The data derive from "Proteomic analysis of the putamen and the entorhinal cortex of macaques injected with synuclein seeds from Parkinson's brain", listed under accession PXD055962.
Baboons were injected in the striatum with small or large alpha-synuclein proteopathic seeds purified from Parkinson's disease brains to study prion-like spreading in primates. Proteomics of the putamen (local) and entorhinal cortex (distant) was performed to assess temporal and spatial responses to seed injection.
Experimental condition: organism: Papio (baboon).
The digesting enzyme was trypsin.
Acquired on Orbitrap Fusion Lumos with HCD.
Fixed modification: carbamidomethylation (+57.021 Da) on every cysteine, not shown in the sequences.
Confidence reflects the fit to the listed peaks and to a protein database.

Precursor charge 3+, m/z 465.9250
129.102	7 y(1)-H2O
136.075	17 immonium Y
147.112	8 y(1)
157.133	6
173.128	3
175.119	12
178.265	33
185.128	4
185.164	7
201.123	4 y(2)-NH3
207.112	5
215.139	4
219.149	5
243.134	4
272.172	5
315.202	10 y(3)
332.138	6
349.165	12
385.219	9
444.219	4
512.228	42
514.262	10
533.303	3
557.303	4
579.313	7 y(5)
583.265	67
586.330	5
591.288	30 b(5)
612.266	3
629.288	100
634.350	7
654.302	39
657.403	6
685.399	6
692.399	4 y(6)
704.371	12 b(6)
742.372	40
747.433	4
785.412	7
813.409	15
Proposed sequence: RVYGDIIYTPAK (very likely)
Elemental formula: C65H102N16O18 | Calculated mass: 1394.7558 Da | Mass error: -1.9 ppm | Cleavages seen: 5 of 11 | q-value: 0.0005 | Protein match: Succinate-semialdehyde dehydrogenase (ALDH5A1, A0A096NLC1) | Observed mass: 1394.753 Da